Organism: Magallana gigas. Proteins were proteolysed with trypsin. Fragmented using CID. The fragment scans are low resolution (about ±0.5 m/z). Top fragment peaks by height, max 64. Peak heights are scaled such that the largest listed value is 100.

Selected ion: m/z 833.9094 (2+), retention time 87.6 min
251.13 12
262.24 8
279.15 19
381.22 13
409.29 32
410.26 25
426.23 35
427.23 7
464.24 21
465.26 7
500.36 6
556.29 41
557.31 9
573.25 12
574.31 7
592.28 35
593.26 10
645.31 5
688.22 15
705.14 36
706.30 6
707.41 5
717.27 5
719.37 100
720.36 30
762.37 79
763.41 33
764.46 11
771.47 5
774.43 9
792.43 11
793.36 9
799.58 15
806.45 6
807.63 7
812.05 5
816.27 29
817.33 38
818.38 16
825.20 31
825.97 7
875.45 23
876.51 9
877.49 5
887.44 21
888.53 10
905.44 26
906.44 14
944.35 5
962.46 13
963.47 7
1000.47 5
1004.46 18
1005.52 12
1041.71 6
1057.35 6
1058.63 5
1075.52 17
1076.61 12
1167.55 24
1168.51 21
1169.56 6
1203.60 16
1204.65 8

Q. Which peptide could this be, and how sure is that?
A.
1. VATEVYELGLQC[Carbamidomethyl]ER (99%)

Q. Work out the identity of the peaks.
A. 464.24 y3 | 465.26 y3 13C | 500.36 b5 | 592.28 y4 | 593.26 y4 13C | 645.31 b6-18 | 688.22 y5-17 | 705.14 y5 | 706.30 y5 13C | 762.37 y6 | 763.41 y6 13C | 774.43 b7-18 | 792.43 b7 | 825.20 p-18^2+ | 875.45 y7 | 876.51 y7 13C | 887.44 b8-18 | 888.53 b8-18 13C | 905.44 b8 | 906.44 b8 13C | 944.35 b9-18 | 962.46 b9 | 963.47 b9 13C | 1004.46 y8 | 1005.52 y8 13C | 1075.52 b10 | 1076.61 b10 13C | 1167.55 y9 | 1168.51 y9 13C | 1203.60 b11 | 1204.65 b11 13C

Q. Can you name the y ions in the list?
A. y3, y4, y5, y6, y7, y8 and y9.

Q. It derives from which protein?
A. Acyl-CoA dehydrogenase AidB (A0A8W8JMU6), residues 96 to 109.

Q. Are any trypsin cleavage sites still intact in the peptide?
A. Count: 0.